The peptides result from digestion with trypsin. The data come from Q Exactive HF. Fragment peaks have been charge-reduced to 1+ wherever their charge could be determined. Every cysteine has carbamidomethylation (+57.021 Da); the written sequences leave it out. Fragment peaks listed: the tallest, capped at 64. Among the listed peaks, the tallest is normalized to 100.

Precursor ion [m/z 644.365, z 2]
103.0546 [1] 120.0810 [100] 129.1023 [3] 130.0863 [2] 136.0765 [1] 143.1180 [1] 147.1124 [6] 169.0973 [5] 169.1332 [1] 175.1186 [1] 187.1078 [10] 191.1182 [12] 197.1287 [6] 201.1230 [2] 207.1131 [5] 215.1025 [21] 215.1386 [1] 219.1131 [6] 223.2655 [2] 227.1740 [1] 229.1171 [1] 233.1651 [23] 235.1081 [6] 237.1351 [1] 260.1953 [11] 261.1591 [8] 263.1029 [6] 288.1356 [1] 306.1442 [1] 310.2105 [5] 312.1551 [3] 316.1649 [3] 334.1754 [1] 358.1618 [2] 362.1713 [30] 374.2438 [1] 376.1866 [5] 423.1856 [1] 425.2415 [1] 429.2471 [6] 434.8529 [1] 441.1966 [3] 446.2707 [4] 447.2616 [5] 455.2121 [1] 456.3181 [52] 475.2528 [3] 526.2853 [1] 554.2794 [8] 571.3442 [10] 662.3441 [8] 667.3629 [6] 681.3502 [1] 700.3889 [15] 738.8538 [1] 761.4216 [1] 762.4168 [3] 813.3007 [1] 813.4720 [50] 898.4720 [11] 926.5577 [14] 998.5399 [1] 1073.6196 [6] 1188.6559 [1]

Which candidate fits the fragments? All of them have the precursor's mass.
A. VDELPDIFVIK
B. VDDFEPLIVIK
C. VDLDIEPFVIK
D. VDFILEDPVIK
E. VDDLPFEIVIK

Answer: D
Series b and y, matched ions: 7 for A, 5 for B, 5 for C, 12 for D and 5 for E.

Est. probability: 99%
Ion assignments: {"F immonium": 120.0810, "y1-H2O": 129.1023, "y1-NH3": 130.0863, "y1": 147.1124, "internal PV-CO": 169.1332, "a2": 187.1078, "internal PV": 197.1287, "b2": 215.1025, "internal IL": 227.1740, "internal FI-CO": 233.1651, "internal DF-CO": 235.1081, "y2": 260.1953, "internal FI": 261.1591, "internal DF": 263.1029, "internal PVI": 310.2105, "internal DPV": 312.1551, "a3": 334.1754, "internal LED": 358.1618, "b3": 362.1713, "internal FIL": 374.2438, "internal DFI": 376.1866, "internal DPVI": 425.2415, "internal EDPV": 441.1966, "a4": 447.2616, "internal LEDP": 455.2121, "y4": 456.3181, "b4": 475.2528, "y5": 571.3442, "y6": 700.3889, "y7": 813.4720, "y8": 926.5577, "y9": 1073.6196, "y10": 1188.6559}